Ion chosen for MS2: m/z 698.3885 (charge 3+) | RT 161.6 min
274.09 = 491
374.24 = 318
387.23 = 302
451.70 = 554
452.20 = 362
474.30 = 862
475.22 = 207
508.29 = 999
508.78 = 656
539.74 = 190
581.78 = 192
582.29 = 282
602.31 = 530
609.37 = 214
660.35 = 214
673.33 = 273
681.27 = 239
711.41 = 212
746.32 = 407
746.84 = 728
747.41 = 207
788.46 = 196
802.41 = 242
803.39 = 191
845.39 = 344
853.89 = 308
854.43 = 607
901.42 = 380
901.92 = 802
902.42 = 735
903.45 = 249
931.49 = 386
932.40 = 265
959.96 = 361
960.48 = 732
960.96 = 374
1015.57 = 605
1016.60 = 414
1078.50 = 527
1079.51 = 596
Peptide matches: {"[TMTpro]-IEIQNIFEEAQSLVR": "confident, 99%"}
PTMs: a TMTpro tag on the N-terminus
Molecular formula: C87[13C]7H154N22[15N]2O29
Monoisotopic mass: 2092.1489 Da
Mass error: -2.5 ppm
Matched intensity: 56%
Cleavages seen: 12 of 14
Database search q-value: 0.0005
Stretches of unproven order: I1-I3
Ion assignments:
  274.09 y2
  387.23 y3
  474.30 y4
  475.22 y4+i
  539.74 y9^2
  582.29 b7^2
  602.31 y5
  660.35 b3
  673.33 y6
  746.84 b10^2
  788.46 b4
  802.41 y7
  854.43 b12^2
  901.42 b13-18^2
  902.42 b5
  903.45 b5+i
  931.49 y8
  932.40 y8+i
  960.48 b14^2
  1015.57 b6
  1016.60 b6+i
  1078.50 y9

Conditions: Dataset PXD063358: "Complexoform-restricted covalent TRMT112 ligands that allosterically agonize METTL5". Derived from Homo sapiens. Chemical proteomic (activity-based protein profiling) study of bicyclopyrrolidine acrylamide stereoprobes to find proteins they engage stereoselectively in human cancer cells, leading to a TRMT112 ligand that acts only in the METTL5 complex. These runs are fractions of one TMT multiplex from protein-directed ABPP in Ramos cells pretreated with non-alkyne competitors or DMSO and then with stereomatched alkyne probes. Sample conditions: strain: Ramos; material: cells; extract: streptavidin enrichment of probe-labelled proteins (protein-directed ABPP); method: TMT multiplex, MS3, Orbitrap; multiplexed conditions: DMSO or competitors FWG-1A, FWG-1B, FWG-2A, FWG-2B (50 µM, 3 h) followed by alkyne probes FWG-3A, FWG-3B, FWG-4A, FWG-4B (10 µM, 1 h); fraction: 08. Protease: trypsin. The technique used to fragment the peptides was CID. The fragment scans are low resolution (about ±0.5 m/z).